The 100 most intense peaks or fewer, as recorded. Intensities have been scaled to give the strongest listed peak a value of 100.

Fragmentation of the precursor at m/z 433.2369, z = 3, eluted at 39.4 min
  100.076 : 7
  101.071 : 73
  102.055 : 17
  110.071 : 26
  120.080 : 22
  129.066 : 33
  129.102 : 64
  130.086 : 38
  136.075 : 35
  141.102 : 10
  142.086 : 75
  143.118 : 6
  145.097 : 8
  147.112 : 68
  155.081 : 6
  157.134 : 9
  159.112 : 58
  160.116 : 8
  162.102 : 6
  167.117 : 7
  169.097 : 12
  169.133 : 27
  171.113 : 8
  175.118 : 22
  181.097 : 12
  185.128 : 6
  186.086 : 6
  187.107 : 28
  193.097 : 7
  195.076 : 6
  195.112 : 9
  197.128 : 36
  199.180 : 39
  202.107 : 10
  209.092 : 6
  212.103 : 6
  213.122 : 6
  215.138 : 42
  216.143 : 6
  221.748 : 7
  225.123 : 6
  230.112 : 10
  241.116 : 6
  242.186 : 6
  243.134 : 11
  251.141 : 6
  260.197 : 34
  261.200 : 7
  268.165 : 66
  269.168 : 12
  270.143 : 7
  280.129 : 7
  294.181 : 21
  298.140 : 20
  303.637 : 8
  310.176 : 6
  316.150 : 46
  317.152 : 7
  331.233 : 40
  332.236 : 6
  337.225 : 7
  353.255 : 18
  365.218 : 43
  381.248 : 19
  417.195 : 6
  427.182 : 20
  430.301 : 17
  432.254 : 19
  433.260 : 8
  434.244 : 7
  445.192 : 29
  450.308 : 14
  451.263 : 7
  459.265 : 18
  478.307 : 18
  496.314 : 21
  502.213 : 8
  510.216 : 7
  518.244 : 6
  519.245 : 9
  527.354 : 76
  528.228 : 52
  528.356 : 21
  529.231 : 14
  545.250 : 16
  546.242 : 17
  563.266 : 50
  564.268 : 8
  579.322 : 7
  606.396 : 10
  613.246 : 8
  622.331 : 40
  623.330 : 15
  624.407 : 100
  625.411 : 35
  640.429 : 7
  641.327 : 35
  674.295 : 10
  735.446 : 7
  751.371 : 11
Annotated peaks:
147.112  y1 +K
260.197  y2 +L
331.233  y3 +A
430.301  y4 +V
527.354  y5 +P
624.407  y6 +P
316.150  b2 +K(+58.01)E
445.192  b3 +E
546.242  b4 +T
674.295  b5 +Q
129.102  y1-18
130.086  y1-17
242.186  y2-18
298.140  b2-18
427.182  b3-18
528.228  b4-18
159.112  a1
417.195  a3
518.244  a4
268.165  internal PVA
294.181  internal PPV
365.218  internal PPVA
381.248  internal PVAL
101.071  imm(Q)
102.055  imm(E)
160.116  a1 13C
261.200  y2 13C
269.168  internal PVA 13C
317.152  b2 13C
332.236  y3 13C
528.356  y5 13C
529.231  b4-18 13C
625.411  y6 13C
First choice: K(+58.01)EETQPPVALK
Assignment confidence: leaning, 75%
Observed mass: 1296.689 Da

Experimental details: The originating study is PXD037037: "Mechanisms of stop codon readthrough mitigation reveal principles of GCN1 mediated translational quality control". Species listed for the study: Caenorhabditis elegans and Homo sapiens. Digestion was done with trypsin. Tandem mass spectra were obtained on Q Exactive HF by means of HCD fragmentation.